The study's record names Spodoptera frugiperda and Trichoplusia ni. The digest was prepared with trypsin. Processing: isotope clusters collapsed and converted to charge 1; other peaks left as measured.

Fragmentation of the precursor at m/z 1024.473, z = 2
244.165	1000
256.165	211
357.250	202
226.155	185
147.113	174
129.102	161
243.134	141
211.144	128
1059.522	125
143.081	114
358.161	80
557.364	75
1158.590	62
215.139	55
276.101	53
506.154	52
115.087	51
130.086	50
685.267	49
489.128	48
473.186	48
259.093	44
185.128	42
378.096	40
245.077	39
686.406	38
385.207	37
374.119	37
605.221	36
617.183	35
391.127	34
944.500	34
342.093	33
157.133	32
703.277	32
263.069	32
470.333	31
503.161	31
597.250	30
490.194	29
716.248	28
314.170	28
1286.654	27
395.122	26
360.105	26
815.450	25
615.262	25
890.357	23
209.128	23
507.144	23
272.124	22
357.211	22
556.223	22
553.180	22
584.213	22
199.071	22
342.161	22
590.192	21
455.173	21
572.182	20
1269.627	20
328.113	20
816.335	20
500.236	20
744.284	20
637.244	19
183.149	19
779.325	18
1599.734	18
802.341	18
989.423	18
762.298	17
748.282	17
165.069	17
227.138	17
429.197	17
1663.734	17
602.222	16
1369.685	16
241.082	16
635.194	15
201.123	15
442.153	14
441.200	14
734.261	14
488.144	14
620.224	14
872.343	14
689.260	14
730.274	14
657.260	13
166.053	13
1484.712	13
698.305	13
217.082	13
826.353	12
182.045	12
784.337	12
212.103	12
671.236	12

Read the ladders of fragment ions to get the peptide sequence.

For the precursor at m/z 1024.473 in charge state 2+, the neutral mass is 2046.931 Da.

y series from the C-terminal end, starting value H2O + H+ (19.018):
y1 147.113: +128.095 = K
y2 244.165: +97.052 = P
y3 357.250: +113.085 = L/I
y4 470.333: +113.083 = L/I
y5 557.364: +87.031 = S
y6 686.406: +129.042 = E
y7 815.450: +129.044 = E
y8 944.500: +129.050 = E
y9 1059.522: +115.022 = D
y10 1158.590: +99.068 = V
y11 1286.654: +128.064 = Q
y ion 1663.734: +377.080 = residues left unassigned
The last y ion falls 384.20 short of MH+, which corresponds to residues left unassigned

From a start of one proton (1.007), the b ions read from the N-terminal end:
b2 143.081: +142.074 = maybe A + A
b3 256.165: +113.084 = L/I
b4 385.207: +129.042 = E
b5 500.236: +115.029 = D
b6 615.262: +115.026 = D
b7 762.298: +147.036 = M(+15.99)
b8 890.357: +128.059 = Q
b9 989.423: +99.066 = V

Reading, N- to C-terminus: {142.074}LEDDM(ox)QVDEEESLLPK (unresolved stretches are given as masses). Each L may be isoleucine.

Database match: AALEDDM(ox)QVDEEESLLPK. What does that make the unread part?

AA accounts for the 142.074 gap (calc. 142.074).
Whole peptide: calculated 2046.930 Da, measured 2046.931.

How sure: 0.99
Peak assignments:
a_2 115.09
y_1-H2O 129.10
y_1-NH3 130.09
b_2 143.08
y_1 147.11
internal AL-CO 157.13
internal LP-CO 183.15
internal AL 185.13
internal ES-H2O 199.07
internal SL 201.12
internal LP 211.14
internal LE-CO 215.14
internal ES 217.08
y_2-H2O 226.16
y_2-NH3 227.14
internal EE-H2O 241.08
internal LE 243.13
y_2 244.17
internal ED 245.08
b_3 256.17
internal EE 259.09
internal DM(ox) 263.07
internal M(ox)Q 276.10
internal ALE 314.17
internal EDD-H2O 342.09
a_4 357.21
y_3 357.25
internal LED 358.16
internal EDD 360.11
internal DEE 374.12
internal DDM(ox) 378.10
b_4 385.21
internal DM(ox)Q 391.13
internal ALED 429.20
y_4 470.33
internal LEDD 473.19
internal DM(ox)QV 490.19
b_5 500.24
internal DEEE 503.16
internal DDM(ox)Q 506.15
y_5 557.36
b_6-H2O 597.25
b_6 615.26
y_6 686.41
b_7-H2O 744.28
b_7 762.30
y_7 815.45
b_8-CH4SO 826.35
b_8-H2O 872.34
b_8 890.36
y_8 944.50
b_9 989.42
y_9 1059.52
y_10 1158.59
y_11-NH3 1269.63
y_11 1286.65
y_12-CH4SO 1369.69
y_13-CH4SO 1484.71
y_14-CH4SO 1599.73
y_14 1663.73